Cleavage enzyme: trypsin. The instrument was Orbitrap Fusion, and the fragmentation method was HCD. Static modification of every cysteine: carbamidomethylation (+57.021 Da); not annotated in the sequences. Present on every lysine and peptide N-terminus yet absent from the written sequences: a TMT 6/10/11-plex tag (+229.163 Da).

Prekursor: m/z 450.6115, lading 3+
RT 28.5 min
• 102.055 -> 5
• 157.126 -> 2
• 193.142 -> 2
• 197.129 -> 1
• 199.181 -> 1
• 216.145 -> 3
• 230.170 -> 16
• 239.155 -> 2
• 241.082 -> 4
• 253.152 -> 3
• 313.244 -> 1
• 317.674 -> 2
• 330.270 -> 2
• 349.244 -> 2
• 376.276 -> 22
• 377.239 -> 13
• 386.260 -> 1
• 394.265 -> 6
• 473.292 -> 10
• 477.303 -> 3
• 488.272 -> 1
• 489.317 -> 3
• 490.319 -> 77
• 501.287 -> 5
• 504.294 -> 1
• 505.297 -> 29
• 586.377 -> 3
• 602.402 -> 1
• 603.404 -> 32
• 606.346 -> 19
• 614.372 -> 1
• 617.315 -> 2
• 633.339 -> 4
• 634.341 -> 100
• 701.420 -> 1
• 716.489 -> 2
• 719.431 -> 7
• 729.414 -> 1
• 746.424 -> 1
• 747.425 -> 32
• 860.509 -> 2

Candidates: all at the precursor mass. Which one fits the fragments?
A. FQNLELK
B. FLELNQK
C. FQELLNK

The answer is C. Matched fragment ions of the b and y series: 3 for A, 4 for B and 9 for C.

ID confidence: high
Fragment assignments: imm E = 102.055 | cleaved tag = 230.170 | a1 = 349.244 | y1 = 376.276 | b1 = 377.239 | y2-NH3 = 473.292 | a2 = 477.303 | b2-NH3 = 488.272 | y2 = 490.319 | b2 = 505.297 | y3-NH3 = 586.377 | y3 = 603.404 | a3 = 606.346 | b3-NH3 = 617.315 | b3 = 634.341 | y4 = 716.489 | a4 = 719.431 | b4-H2O = 729.414 | b4 = 747.425 | b5 = 860.509